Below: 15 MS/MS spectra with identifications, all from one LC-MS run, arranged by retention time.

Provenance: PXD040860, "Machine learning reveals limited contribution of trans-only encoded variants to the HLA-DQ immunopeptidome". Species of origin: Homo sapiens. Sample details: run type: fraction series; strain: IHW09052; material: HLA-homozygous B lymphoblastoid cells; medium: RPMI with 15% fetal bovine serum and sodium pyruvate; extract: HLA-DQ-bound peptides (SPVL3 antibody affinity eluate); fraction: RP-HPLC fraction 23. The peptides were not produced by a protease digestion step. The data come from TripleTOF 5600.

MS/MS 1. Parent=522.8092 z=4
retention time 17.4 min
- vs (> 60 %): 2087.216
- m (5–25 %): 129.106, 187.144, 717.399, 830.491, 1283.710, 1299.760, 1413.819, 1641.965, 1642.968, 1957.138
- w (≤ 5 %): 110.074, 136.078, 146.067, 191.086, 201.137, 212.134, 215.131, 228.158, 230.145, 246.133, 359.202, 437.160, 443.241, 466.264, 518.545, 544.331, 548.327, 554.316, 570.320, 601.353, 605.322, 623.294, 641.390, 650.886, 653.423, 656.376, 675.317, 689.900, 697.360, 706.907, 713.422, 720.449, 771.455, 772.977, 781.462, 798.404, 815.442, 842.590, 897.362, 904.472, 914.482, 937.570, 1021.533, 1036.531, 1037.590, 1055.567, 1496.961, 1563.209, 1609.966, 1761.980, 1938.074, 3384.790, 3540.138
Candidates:
- MSVKTKIQKLGRAMREIV - 0.90
Cleavages seen: 6 of 17 | Measured neutral mass: 2087.208 Da
Explained peaks: 1642.968 is y14; 1957.138 is y17; 1413.819 is y12; 1283.710 is y11-NH3; 548.327 is y14³⁺; 771.455 is y13²⁺; 518.545 is p-NH3⁴⁺; 650.886 is y11²⁺; 191.086 is a2; 466.264 is y8²⁺; 914.482 is y8-NH3

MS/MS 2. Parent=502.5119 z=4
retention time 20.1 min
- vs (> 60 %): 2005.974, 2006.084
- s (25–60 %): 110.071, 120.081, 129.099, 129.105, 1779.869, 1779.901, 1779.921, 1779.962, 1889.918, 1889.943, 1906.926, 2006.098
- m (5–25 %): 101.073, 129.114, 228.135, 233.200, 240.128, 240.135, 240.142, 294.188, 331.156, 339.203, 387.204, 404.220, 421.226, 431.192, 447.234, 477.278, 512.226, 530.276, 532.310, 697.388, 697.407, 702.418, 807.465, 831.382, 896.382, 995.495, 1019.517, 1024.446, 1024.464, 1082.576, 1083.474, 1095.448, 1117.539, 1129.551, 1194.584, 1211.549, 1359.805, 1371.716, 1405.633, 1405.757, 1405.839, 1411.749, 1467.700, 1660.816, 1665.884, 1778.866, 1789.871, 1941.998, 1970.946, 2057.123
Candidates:
- VQNM[Oxidation]LHWSQAVKFQKF - 0.85
- something unlisted - 0.15
Cleavages seen: 5 of 15 | Measured neutral mass: 2006.018 Da
Explained peaks: 1889.943 is y15-H2O; 120.081 is immonium F; 110.071 is immonium H; 1779.901 is y14; 697.407 is y5; 228.135 is b2; 1665.884 is y13; 1211.549 is b10; 1405.757 is y11

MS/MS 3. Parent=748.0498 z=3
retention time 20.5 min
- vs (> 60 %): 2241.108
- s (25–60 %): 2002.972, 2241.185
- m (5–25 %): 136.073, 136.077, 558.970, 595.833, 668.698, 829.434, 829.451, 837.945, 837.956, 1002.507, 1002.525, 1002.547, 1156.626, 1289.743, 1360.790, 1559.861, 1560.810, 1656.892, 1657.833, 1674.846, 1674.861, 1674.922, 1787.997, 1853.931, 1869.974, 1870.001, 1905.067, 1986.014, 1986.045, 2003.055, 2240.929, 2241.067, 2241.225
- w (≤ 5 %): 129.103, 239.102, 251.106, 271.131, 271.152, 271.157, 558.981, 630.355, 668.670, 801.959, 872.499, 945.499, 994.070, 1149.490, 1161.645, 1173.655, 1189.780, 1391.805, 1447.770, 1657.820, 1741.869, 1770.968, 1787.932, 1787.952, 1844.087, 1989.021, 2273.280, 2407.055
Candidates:
- RPRARYYVQVAAQDLTDYG - 0.90
Cleavages seen: 7 of 18 | Measured neutral mass: 2241.128 Da
Explained peaks: 1002.525 is b17²⁺; 1674.861 is b14; 1986.045 is b17-H2O; 829.434 is b14-NH3²⁺; 1559.861 is b13; 136.077 is immonium Y; 1657.833 is b14-NH3; 837.945 is b14²⁺; 1289.743 is b10; 1656.892 is b14-H2O; 595.833 is b9²⁺; 945.499 is b7-H2O; 239.102 is y2; 1787.952 is b15; 1989.021 is y17; 1770.968 is b15-NH3

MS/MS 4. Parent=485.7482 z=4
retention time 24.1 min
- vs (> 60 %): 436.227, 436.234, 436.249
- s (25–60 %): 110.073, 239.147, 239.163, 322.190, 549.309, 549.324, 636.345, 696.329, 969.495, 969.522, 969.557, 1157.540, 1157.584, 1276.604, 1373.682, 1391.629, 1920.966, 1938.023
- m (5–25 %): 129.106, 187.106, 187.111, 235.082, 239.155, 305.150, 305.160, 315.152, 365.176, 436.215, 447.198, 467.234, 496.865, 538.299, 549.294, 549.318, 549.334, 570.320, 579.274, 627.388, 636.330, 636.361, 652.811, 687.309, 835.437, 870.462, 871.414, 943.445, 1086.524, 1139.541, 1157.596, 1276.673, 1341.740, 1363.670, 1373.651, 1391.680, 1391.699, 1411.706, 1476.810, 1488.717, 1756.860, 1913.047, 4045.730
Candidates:
- DVKNLYHSEAFSINFR - 0.99
Cleavages seen: 8 of 15 | Measured neutral mass: 1938.964 Da
Explained peaks: 436.227 is y3; 696.329 is b12²⁺; 1157.540 is b10; 322.190 is y2; 110.073 is immonium H; 636.345 is y5; 1391.680 is b12; 1086.524 is b9; 187.106 is a2; 579.274 is b10²⁺; 1373.651 is b12-H2O; 1139.541 is b10-H2O; 652.811 is b11²⁺; 870.462 is b7; 549.318 is y4; 305.160 is y2-NH3; 570.320 is b5

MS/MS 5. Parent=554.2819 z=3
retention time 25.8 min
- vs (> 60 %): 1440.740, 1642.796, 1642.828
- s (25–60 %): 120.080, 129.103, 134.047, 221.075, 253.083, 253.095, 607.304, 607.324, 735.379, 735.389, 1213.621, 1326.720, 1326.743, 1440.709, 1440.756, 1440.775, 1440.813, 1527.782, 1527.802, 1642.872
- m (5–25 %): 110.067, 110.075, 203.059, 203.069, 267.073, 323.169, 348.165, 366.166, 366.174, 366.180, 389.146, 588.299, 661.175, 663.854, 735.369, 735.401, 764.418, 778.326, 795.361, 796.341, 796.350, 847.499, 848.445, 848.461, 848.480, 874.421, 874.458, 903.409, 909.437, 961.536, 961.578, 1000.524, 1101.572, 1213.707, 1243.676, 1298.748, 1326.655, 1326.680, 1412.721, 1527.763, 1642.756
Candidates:
- NPKTFFILHDINSD - 0.99
Cleavages seen: 7 of 13 | Measured neutral mass: 1659.824 Da
Explained peaks: 1213.621 is b10; 221.075 is y2; 1440.756 is b12; 1326.720 is b11; 607.324 is b10²⁺; 735.379 is b6; 120.080 is immonium F; 134.047 is y1; 1527.802 is b13; 848.461 is b7; 961.536 is b8; 663.854 is b11²⁺; 909.437 is y8-NH3; 796.350 is y7-NH3; 323.169 is b3-NH3; 795.361 is y7-H2O; 366.174 is int LHD; 203.069 is y2-H2O

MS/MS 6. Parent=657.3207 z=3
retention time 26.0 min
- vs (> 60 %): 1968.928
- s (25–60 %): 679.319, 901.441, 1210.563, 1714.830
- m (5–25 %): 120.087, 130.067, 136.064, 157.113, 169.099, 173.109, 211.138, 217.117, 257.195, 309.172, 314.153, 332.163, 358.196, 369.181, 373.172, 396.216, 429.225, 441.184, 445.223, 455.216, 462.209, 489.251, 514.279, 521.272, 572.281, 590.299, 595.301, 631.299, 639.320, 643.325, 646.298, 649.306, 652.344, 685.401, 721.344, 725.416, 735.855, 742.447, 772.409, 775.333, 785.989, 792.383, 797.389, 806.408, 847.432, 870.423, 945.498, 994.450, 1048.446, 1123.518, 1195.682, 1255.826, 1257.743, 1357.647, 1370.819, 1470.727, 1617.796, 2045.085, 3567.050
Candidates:
- APSPFLFSETTAMKCRSP - 0.99
Cleavages seen: 11 of 17 | Measured neutral mass: 1968.940 Da
Explained peaks: 901.441 is y16²⁺; 1714.830 is y15; 679.319 is y12²⁺; 1210.563 is y11; 1357.647 is y12; 792.383 is y7; 1470.727 is y13; 1123.518 is y10; 1617.796 is y14; 735.855 is y13²⁺; 590.299 is y5; 721.344 is y6; 462.209 is y4; 332.163 is int SPF; 797.389 is b15-H2O²⁺; 572.281 is y15³⁺; 169.099 is b2; 847.432 is b8

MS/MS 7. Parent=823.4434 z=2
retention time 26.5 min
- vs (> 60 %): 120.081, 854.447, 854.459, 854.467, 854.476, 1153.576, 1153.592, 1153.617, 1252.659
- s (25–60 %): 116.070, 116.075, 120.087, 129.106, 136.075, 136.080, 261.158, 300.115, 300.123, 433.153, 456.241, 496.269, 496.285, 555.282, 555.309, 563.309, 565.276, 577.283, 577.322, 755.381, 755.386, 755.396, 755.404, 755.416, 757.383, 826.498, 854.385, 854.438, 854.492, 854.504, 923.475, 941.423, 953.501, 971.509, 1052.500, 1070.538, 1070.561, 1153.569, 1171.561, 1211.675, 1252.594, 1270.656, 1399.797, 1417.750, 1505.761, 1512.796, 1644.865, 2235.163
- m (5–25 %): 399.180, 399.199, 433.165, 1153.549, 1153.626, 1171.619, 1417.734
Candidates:
- NGKPVTTGVSETVFLP - 0.90
Cleavages seen: 7 of 15 | Measured neutral mass: 1644.872 Da
Explained peaks: 120.081 is immonium F; 1252.659 is b13-H2O; 1153.592 is b12-H2O; 854.476 is b9; 755.404 is b8; 496.285 is b5; 923.475 is b10-H2O; 757.383 is b15-NH3²⁺; 1512.796 is b15-H2O; 1070.538 is b11; 116.070 is y1; 577.283 is b12-H2O²⁺; 1270.656 is b13; 1417.734 is b14

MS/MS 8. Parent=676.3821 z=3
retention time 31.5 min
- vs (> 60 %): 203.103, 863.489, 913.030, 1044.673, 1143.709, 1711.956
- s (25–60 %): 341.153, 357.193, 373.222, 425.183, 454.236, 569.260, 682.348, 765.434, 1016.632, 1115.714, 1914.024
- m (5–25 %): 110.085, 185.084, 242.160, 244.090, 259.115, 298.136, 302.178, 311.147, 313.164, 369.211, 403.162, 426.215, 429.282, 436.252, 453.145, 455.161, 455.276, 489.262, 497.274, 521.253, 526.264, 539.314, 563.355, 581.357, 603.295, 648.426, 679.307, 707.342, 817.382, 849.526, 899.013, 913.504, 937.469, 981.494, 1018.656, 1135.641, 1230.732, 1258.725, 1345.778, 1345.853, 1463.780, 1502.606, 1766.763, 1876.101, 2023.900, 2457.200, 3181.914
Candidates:
- IPDQLDPGTLIVIRGHVPS - 0.90
Cleavages seen: 7 of 18 | Measured neutral mass: 2026.124 Da
Explained peaks: 913.030 is b17²⁺; 203.103 is y2; 863.489 is b16²⁺; 569.260 is int PDQLD; 1914.024 is y18; 454.236 is b4; 765.434 is y7; 682.348 is b6; 1345.778 is y13; 937.469 is b9; 1230.732 is y12-H2O

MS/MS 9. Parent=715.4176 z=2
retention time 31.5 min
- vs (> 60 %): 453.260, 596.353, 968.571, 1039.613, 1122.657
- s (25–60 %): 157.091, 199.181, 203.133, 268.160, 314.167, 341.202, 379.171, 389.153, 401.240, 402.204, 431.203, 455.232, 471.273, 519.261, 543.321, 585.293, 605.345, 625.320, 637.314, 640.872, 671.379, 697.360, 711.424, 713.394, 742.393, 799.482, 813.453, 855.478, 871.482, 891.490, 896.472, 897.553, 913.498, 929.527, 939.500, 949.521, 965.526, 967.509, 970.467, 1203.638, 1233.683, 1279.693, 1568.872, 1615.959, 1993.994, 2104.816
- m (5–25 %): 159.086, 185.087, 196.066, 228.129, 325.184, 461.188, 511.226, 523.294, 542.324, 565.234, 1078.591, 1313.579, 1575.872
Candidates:
- ILEAAKSIAAATSAL - 0.90
Cleavages seen: 4 of 14 | Measured neutral mass: 1428.821 Da
Explained peaks: 968.571 is b10; 1039.613 is b11; 1122.657 is b12-H2O; 199.181 is a2; 605.345 is b13-H2O²⁺; 640.872 is b14-H2O²⁺; 897.553 is b9; 1203.638 is y13

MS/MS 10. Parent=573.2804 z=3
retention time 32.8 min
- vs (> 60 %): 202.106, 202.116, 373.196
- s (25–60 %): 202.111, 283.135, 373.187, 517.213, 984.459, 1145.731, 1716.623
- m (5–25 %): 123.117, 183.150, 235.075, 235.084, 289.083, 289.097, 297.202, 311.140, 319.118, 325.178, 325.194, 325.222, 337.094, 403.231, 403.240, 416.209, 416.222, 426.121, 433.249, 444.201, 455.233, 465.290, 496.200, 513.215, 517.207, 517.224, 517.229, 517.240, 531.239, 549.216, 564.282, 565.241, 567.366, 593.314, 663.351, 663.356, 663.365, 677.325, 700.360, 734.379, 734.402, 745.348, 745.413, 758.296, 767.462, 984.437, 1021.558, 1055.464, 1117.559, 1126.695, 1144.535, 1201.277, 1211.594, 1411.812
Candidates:
- FYVPGVAPINFHQND - 0.90
Cleavages seen: 7 of 14 | Measured neutral mass: 1716.819 Da
Explained peaks: 984.459 is y8; 734.379 is b7; 564.282 is b5; 513.215 is y4; 311.140 is b2; 444.201 is y7²⁺; 1211.594 is y11; 663.351 is b6

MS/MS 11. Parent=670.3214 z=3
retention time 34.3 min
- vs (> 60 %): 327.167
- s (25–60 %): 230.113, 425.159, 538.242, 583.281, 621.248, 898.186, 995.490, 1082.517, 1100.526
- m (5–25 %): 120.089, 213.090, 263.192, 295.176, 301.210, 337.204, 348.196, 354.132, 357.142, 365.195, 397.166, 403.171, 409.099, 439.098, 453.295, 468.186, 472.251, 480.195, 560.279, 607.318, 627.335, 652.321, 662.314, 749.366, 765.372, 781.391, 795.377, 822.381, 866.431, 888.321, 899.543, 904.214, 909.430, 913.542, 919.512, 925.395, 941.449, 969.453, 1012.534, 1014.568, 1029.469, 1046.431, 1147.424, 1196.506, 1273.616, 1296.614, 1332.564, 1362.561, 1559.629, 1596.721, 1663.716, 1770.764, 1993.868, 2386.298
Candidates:
- [Acetyl]-MNHIVQTFSPVNSGQPPN - 0.90
Cleavages seen: 8 of 17 | Measured neutral mass: 2007.942 Da
Explained peaks: 327.167 is y3; 1082.517 is b9-H2O; 1100.526 is b9; 583.281 is int PVNSGQ; 538.242 is b4; 425.159 is b3; 230.113 is y2; 995.490 is b8-H2O; 795.377 is y8-NH3; 213.090 is y2-NH3; 749.366 is b13²⁺; 397.166 is a3; 365.195 is int NHI; 909.430 is y9; 866.431 is b7; 765.372 is b6

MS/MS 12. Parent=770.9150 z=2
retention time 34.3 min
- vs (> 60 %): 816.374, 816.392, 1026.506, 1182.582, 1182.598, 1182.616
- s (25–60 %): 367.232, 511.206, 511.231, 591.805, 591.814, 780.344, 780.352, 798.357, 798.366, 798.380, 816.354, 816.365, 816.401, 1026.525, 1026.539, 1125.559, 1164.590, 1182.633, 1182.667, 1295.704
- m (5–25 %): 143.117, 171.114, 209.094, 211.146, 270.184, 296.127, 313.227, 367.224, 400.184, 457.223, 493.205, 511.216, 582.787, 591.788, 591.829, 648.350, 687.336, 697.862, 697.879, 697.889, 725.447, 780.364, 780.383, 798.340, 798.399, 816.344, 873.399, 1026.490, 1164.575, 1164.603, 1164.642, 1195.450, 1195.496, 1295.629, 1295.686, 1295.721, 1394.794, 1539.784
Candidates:
- EPSSQSTVPIVGIVAG - 0.90
Cleavages seen: 5 of 15 | Measured neutral mass: 1539.815 Da
Explained peaks: 1182.598 is b12; 816.374 is b8; 1026.506 is b10; 367.232 is int PIVG; 1164.590 is b12-H2O; 1125.559 is b11; 798.366 is b8-H2O; 209.094 is b2-H2O; 511.216 is b5-H2O; 400.184 is int PSSQ; 725.447 is y8; 1295.686 is b13; 296.127 is b3-H2O

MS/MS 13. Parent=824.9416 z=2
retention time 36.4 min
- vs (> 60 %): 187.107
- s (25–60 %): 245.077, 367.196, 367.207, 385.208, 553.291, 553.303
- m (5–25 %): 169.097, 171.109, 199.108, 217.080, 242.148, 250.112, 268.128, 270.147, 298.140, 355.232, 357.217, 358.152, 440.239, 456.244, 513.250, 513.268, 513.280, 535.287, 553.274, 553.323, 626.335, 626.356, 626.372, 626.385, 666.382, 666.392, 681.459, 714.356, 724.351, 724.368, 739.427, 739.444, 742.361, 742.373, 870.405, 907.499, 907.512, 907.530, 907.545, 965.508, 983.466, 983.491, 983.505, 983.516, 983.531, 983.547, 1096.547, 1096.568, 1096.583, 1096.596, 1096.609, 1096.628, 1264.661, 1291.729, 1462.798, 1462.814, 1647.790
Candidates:
- DELPSTVQLLPAPTPA - 0.99
Cleavages seen: 9 of 15 | Measured neutral mass: 1647.869 Da
Explained peaks: 187.107 is y2; 367.196 is y4-H2O; 385.208 is y4; 553.303 is y6; 245.077 is b2; 666.382 is y7; 1096.583 is b10; 907.530 is y9; 513.268 is int PSTVQ; 742.361 is b7; 724.351 is b7-H2O; 199.108 is int PT; 456.244 is y5; 217.080 is a2; 535.287 is y6-H2O; 983.505 is b9; 242.148 is int QL; 870.405 is b8; 355.232 is int QLL; 1462.798 is b14; 965.508 is b9-H2O; 270.147 is y3-H2O; 1291.729 is y13; 1264.661 is b12; 169.097 is y2-H2O

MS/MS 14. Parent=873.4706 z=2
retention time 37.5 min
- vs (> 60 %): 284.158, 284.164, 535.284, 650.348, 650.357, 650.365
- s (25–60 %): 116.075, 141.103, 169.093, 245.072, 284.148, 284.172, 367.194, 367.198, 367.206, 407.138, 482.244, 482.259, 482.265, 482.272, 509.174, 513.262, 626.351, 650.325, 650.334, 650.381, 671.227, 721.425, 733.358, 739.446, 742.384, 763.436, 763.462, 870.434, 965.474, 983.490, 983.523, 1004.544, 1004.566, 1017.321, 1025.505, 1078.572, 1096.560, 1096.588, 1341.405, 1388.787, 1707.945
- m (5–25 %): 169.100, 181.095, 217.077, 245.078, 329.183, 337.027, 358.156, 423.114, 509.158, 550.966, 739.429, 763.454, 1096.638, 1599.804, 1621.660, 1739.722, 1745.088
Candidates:
- DELPSTVQLLPAPTPAP - 0.99
Cleavages seen: 8 of 16 | Measured neutral mass: 1744.927 Da
Explained peaks: 650.348 is y7; 284.158 is y3; 535.284 is y6-H2O; 626.351 is int PSTVQL; 983.490 is b9; 482.259 is y5; 870.434 is b8; 367.198 is y4-H2O; 1096.588 is b10; 513.262 is int PSTVQ; 1078.572 is b10-H2O; 1004.566 is y10; 1388.787 is y14; 763.436 is y8; 358.156 is b3; 329.183 is int TVQ; 245.078 is b2

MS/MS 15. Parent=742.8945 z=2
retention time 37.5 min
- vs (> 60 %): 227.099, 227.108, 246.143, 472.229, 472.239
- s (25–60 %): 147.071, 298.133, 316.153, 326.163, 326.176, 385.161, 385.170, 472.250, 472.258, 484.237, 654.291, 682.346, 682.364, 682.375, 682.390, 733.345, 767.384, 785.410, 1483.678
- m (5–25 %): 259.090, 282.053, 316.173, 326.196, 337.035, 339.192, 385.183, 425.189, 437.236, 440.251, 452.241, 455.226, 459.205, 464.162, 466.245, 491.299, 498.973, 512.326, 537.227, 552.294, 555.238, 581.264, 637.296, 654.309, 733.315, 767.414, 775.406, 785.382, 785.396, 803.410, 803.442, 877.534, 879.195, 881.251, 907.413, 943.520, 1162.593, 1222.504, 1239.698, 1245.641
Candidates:
- DSLSVSTLPLPEVQ - 0.90
Cleavages seen: 4 of 13 | Measured neutral mass: 1483.774 Da
Explained peaks: 472.239 is y4; 246.143 is y2; 682.375 is y6; 385.170 is b4-H2O; 484.237 is b5-H2O; 316.153 is b3; 785.410 is b8-H2O; 437.236 is int PLPE; 803.410 is b8